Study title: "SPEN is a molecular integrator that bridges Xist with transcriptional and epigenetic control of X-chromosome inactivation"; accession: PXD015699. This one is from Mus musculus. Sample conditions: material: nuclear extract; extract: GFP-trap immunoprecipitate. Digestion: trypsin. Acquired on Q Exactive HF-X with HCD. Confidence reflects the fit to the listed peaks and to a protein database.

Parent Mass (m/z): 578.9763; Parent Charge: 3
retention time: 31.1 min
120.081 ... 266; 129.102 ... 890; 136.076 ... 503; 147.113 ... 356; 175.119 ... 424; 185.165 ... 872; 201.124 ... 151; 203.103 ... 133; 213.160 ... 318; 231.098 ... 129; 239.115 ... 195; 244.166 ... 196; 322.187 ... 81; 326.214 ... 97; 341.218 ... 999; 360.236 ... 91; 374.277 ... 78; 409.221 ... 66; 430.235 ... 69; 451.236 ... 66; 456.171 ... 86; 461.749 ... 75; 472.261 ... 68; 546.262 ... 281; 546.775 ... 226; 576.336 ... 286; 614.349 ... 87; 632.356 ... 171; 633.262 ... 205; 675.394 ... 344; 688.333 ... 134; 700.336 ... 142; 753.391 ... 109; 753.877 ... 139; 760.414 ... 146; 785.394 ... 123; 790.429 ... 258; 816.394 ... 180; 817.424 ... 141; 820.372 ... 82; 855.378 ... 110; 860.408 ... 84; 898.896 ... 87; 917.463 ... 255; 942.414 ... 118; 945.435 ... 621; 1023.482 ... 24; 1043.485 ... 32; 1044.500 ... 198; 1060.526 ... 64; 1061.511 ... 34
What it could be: {"QRLFSQGQDVSDKVK": "99%"}
PTMs: none; Elemental formula: C74H123N23O25; Explained intensity: 30%; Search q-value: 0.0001; Neutral mass: 1733.907 Da
Assignments:
120.081 → F immonium
129.102 → y1-H2O
147.113 → y1
374.277 → y3
409.221 → b7 2+
451.236 → y8-NH3 2+
576.336 → y5
614.349 → b5-H2O
632.356 → b5
675.394 → y6
760.414 → b6
790.429 → y7
817.424 → b7
1043.485 → b9-NH3
1060.526 → b9
Likely co-fragmented peptide: IVEQDTMPPK, charge 2, m/z 579.30; its peaks: b2 213.160, y2 244.166, y3 341.218, y4 472.261, y6 688.333, y7 816.394, y8 945.435, y9 1044.500